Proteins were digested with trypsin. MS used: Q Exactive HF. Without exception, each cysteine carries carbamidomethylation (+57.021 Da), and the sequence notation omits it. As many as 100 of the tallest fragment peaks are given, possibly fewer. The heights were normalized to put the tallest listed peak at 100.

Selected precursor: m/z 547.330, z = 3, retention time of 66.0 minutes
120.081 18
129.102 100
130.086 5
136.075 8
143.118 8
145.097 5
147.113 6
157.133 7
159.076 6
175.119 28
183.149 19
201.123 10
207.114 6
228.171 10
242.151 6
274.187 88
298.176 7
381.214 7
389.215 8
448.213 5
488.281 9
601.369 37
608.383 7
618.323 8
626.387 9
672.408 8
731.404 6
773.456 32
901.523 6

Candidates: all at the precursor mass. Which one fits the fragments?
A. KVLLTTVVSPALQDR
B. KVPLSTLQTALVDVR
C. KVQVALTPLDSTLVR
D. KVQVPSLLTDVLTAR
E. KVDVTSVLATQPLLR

Answer: B (KVPLSTLQTALVDVR).

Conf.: very strong, 99%
Assigned peaks: {"175.119": "y1", "274.187": "y2", "389.215": "y3", "488.281": "y4", "601.369": "y5", "672.408": "y6", "773.456": "y7", "901.523": "y8", "228.171": "b2", "626.387": "b6", "608.383": "b6-H2O", "201.123": "int LS", "242.151": "int LQ", "298.176": "int PLS"}